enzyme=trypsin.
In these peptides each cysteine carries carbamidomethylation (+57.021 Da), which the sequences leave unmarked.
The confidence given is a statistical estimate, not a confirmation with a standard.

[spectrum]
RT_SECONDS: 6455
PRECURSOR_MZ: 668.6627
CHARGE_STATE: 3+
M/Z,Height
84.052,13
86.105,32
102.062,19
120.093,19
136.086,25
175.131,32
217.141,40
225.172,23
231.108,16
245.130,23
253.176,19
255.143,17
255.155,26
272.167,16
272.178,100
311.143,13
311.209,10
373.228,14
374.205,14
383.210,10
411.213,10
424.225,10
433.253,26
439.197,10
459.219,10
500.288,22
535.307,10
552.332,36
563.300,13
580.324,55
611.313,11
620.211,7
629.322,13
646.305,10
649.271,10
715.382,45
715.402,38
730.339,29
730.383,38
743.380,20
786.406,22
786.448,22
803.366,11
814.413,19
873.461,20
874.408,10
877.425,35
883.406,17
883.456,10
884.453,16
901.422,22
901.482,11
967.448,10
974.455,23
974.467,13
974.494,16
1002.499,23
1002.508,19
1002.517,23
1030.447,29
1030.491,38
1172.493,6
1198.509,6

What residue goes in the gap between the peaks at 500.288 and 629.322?
Taking the difference yields 129.034, in agreement with glutamate (E), residue mass 129.043.

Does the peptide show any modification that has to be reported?
None.

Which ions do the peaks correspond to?
- y2-NH3, 255.143
- y2, 272.167
- y3-H2O, 383.210
- internal-IYF, 424.225
- b3, 433.253
- y4, 500.288
- a4, 552.332
- b4-NH3, 563.300
- b4, 580.324
- y5-H2O, 611.313
- y5, 629.322
- a5, 715.382
- y6, 730.383
- b5, 743.380
- b6, 814.413
- a7, 873.461
- y7, 877.425
- b7-H2O, 883.456
- b7-NH3, 884.453
- b7, 901.482
- y8, 974.494
- precursor^2+, 1002.499
- b8, 1030.491

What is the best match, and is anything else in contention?
RIYFYASEPFTEVEPR
Confidence: 0.99